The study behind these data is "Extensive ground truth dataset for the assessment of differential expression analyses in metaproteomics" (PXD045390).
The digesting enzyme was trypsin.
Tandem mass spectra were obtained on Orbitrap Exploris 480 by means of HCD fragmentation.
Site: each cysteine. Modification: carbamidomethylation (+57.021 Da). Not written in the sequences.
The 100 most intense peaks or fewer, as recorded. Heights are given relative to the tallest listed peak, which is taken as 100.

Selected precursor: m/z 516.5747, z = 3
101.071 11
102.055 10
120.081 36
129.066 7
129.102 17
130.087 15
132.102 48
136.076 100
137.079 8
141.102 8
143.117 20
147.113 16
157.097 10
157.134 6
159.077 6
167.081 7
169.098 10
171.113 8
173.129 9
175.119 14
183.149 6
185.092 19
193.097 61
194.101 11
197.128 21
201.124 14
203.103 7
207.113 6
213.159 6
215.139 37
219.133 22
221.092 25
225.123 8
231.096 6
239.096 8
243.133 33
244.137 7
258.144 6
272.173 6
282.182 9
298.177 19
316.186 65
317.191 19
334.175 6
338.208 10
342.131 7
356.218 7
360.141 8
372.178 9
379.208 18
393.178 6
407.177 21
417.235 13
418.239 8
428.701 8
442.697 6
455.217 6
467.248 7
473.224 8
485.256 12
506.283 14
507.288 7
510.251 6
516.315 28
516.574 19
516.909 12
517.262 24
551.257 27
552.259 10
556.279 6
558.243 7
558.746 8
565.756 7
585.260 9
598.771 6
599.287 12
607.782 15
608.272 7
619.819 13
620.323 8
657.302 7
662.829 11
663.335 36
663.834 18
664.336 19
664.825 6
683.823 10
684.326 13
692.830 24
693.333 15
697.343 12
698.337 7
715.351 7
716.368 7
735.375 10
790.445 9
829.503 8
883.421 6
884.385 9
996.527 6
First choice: YGIVGVGEAIGDGFR plus a calcium ion in place of two protons (+37.947 Da), site not determined
Assignment confidence: 90%
Neutral mass: 1546.702 Da
Fragment assignments: 120.081 imm F, 136.076 imm Y, 137.079 imm Y isotope, 175.119 y1, 193.097 a2, 194.101 a2 isotope, 221.092 b2, 334.175 b3, 379.208 y3, 516.574 prec+++, 516.909 prec+++ isotope, 551.257 y5, 552.259 y5 isotope, 558.243 y11++, 558.746 y11++ isotope, 598.771 y12-H2O++, 607.782 y12++, 683.823 y14-H2O++, 684.326 y14-H2O++ isotope, 692.830 y14++, 693.333 y14++ isotope, 735.375 y7, 884.385 b9